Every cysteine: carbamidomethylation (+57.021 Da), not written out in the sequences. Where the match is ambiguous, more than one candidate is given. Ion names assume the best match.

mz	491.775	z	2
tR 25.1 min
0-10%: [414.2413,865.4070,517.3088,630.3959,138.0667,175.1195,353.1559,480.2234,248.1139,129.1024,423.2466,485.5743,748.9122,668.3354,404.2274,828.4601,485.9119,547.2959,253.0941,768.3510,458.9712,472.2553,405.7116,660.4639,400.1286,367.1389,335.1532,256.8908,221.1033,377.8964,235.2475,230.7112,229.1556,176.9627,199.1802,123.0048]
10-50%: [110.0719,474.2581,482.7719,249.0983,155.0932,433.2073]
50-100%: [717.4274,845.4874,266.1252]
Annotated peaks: 175.1195 y1 +R, 404.2274 y3 +TQ, 517.3088 y4 +L, 630.3959 y5 +I, 717.4274 y6 +S, 845.4874 y7 +Q, 423.2466 y7²⁺, 266.1252 b2 +HQ, 353.1559 b3 +S, 828.4601 y7-NH3, 414.2413 y7-H2O²⁺, 248.1139 b2-H2O, 249.0983 b2-NH3, 482.7719 prec-H2O²⁺, 110.0719 H immonium
Candidates, best first:
* HQSILTQR: secure
Explained intensity: 71%
Backbone bonds with an ion: 6 of 7
From protein: B box and SPRY domain-containing protein (BSPRY, Q5W0U4)
Order not shown by the fragments: T6-Q7

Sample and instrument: The biological material was derived from Homo sapiens. For these spectra the fragmentation method was HCD.